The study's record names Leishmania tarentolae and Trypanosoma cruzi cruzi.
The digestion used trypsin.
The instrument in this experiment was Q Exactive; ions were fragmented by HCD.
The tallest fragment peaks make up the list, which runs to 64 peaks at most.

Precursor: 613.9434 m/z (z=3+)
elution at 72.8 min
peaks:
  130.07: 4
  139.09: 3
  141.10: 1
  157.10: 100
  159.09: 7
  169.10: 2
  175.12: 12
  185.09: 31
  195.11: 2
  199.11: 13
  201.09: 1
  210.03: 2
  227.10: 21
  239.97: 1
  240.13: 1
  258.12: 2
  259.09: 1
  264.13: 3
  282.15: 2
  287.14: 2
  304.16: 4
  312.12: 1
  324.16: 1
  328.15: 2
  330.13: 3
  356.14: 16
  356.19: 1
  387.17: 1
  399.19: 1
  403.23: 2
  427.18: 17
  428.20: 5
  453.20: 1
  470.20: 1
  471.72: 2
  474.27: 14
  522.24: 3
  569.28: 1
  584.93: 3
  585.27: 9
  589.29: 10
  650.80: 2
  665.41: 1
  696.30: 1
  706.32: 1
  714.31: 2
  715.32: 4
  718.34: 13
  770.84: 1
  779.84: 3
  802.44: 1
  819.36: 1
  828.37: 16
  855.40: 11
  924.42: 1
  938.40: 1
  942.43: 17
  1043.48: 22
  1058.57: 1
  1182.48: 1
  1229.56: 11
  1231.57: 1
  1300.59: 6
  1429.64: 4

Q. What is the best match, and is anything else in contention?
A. SPPEEAWTSHEDAVER
Confidence: high, 99%

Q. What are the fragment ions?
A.
- y1 +R, 175.12
- y2 +E, 304.16
- y3 +V, 403.23
- y4 +A, 474.27
- y5 +D, 589.29
- y6 +E, 718.34
- y7 +H, 855.40
- y8 +S, 942.43
- y8^2, 471.72
- y9 +T, 1043.48
- y9^2, 522.24
- y10 +W, 1229.56
- y11 +A, 1300.59
- y11^2, 650.80
- y12 +E, 1429.64
- y12^2, 715.32
- y13^2 +E, 779.84
- y14^2 +P, 828.37
- y15^3 +P, 584.93
- b2 +SP, 185.09
- b3 +P, 282.15
- y2-17, 287.14
- y8-18, 924.42
- y12-18^2, 706.32
- y13-18^2, 770.84
- y14-18^2, 819.36
- b3-18, 264.13
- a2, 157.10
- internal PP, 195.11
- internal PE-28, 199.11
- internal EA, 201.09
- internal PE, 227.10
- internal AW, 258.12
- internal EE, 259.09
- internal EEA-18, 312.12
- internal PPE, 324.16
- internal EEA, 330.13
- internal PEE, 356.14
- internal EAW, 387.17
- internal PEEA, 427.18
- internal PPEE, 453.20
- internal PEEAWT, 714.31
- immonium W, 159.09